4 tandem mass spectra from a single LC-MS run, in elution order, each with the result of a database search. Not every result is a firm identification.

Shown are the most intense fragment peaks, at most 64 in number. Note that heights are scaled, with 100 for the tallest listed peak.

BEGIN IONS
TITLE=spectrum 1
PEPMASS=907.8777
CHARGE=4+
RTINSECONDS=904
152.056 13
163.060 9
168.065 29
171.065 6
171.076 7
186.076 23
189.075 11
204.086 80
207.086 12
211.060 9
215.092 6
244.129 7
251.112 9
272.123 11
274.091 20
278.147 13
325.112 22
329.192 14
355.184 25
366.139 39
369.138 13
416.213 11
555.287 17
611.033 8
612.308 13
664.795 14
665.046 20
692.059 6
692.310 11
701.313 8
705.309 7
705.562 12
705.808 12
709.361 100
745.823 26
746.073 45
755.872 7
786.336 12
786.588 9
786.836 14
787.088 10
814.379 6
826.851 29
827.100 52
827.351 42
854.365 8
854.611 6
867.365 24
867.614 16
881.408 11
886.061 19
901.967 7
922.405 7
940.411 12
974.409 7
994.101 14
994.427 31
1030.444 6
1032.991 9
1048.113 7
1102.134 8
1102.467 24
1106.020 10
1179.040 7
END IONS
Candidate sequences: unknown

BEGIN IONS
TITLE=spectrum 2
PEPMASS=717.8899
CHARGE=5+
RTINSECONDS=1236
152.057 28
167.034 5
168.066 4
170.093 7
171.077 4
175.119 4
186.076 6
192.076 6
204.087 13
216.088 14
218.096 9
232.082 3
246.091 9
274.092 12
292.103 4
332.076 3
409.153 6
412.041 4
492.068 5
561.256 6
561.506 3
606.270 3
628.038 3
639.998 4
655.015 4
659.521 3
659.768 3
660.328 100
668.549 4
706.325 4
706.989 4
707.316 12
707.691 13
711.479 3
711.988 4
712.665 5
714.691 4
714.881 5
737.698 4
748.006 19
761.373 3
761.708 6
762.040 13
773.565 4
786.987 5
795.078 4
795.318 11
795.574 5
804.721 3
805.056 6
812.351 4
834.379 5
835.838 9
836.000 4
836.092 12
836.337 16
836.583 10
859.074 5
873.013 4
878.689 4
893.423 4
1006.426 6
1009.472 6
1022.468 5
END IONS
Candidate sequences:
1. NMYSGGENVQM(ox)NGDTPHDGGHGGGGHGDC(cam)EELQR [0.60]
2. other [0.40]
Assignments: 218.096 [a2]; 246.091 [b2]; 409.153 [b3]; 1006.426 [y8]; 786.987 [y23+++]; 834.379 [y6]; 878.689 [y25+++]; 175.119 [y1]; 836.000 [y24+++]

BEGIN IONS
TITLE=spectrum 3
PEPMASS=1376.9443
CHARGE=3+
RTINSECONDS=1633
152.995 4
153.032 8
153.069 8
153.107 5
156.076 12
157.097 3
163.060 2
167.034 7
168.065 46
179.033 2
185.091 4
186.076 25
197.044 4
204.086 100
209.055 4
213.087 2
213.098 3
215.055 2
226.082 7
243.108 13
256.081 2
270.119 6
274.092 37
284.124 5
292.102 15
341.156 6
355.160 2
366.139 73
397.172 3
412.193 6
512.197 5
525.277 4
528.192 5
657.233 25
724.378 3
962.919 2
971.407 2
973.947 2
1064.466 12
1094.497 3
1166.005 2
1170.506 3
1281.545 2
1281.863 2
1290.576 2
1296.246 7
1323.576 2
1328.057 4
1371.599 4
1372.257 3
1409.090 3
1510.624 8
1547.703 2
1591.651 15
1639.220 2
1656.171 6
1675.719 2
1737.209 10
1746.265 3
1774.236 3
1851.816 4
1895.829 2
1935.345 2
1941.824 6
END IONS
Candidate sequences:
1. NQPSPDAAASQTQTSPAHPSVDPC(cam)TEESEEQQAQLAAGGH [0.90]
Formula: C167H258N52O69S | Bonds covered: 11 of 39
Assignments: 243.108 [b2]; 156.076 [y1]; 226.082 [b2-NH3]; 1941.824 [y18]; 341.156 [y4]; 270.119 [y3]; 412.193 [y5]; 1851.816 [y36++]; 525.277 [y6]; 213.098 [y2]; 724.378 [y8]; 1094.497 [b22++]; 1170.506 [y22++]; 971.407 [y18++]; 1935.345 [y38-NH3++]

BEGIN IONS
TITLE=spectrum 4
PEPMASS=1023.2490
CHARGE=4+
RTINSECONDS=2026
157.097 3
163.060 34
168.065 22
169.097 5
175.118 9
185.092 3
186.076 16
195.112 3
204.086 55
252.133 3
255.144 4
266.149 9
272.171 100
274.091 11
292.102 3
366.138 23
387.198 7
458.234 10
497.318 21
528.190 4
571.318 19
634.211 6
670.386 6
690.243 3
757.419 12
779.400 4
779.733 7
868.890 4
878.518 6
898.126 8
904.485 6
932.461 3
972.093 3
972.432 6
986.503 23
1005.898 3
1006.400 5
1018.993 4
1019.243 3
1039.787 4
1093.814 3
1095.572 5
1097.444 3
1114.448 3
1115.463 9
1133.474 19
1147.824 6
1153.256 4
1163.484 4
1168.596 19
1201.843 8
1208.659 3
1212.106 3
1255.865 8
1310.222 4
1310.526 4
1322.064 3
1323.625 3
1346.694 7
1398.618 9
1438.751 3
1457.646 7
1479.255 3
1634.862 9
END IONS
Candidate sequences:
1. GVDSDC(cam)PSTTLPPAPATSPSISTSEPVTELGC(cam)PNAVPPRK [0.90]
Formula: C173H281N47O63S2 | Bonds covered: 12 of 39
Assignments: 986.503 [y29+++]; 497.318 [y4]; 1168.596 [y22++]; 1133.474 [b11]; 266.149 [int. PPA]; 1398.618 [b14]; 1115.463 [b11-H2O]; 1634.862 [y15]; 898.126 [y26+++]; 779.733 [y22+++ isotope]; 634.211 [b6]; 878.518 [y8]; 1095.572 [y10]; 779.400 [y22+++]; 1018.993 [parent-NH3++++]; 1019.243 [parent-NH3++++ isotope]; 157.097 [b2]; 1479.255 [y29++]; 1212.106 [y23++]; 1438.751 [y13]; 1208.659 [y11]

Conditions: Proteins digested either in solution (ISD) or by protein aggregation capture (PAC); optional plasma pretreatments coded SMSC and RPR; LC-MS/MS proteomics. Proteins were cut into peptides with trypsin. Tandem mass spectra were obtained by HCD.